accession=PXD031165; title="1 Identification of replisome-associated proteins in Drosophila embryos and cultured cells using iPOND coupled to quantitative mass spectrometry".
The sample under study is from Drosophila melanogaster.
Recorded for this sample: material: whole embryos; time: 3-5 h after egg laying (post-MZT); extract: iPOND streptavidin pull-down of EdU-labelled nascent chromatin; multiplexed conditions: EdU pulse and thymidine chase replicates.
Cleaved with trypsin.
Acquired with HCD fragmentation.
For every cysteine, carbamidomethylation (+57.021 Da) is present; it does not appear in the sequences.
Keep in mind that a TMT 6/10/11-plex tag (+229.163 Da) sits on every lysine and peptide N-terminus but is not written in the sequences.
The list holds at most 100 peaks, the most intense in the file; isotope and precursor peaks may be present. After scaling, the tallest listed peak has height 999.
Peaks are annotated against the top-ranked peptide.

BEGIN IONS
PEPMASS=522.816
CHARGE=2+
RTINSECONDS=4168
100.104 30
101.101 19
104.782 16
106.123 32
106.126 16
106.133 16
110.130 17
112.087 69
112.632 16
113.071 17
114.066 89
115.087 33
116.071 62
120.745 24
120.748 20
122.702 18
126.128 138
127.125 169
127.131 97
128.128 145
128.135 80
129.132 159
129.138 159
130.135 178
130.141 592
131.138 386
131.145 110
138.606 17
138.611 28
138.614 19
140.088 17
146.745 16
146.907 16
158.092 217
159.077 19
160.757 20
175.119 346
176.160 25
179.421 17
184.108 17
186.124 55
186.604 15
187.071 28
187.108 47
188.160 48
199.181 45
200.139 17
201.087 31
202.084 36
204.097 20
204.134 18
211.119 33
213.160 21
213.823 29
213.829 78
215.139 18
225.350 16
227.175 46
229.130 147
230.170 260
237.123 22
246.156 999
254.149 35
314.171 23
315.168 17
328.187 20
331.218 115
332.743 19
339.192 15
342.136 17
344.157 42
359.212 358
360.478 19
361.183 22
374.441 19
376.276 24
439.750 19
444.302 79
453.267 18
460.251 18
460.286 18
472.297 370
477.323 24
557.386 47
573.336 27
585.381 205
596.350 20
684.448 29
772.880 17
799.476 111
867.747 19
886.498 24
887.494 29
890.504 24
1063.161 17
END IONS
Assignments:
y1	175.119
y2	246.156
y3	361.183
y4	460.251
y5	573.336
b1	359.212
b2	472.297
b3	585.381
b4	684.448
b5	799.476
y1-NH3	158.092
y2-NH3	229.130
y3-NH3	344.157
a1	331.218
a2	444.302
a3	557.386
int(DA-CO)	159.077
int(DA)	187.071
int(LL-CO)	199.181
int(LV)	213.160
int(LL)	227.175
int(LVD)	328.187
imm. R-NH3	112.087
intact tag	230.170
reporter	126.128
reporter	127.125
reporter	127.131
reporter	128.128
reporter	128.135
reporter	129.132
reporter	129.138
reporter	130.135
reporter	130.141
reporter	131.138
reporter	131.145
Match: ELLVDAR
Assignment confidence: 0.99
Competing matches: none found
Modifications: only the fixed ones
Chemical formula: C43[13C]4H82N11[15N]O14
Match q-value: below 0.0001
Organism: Drosophila melanogaster
Precursor neutral mass: 1043.617 Da
Stretches of unproven order: none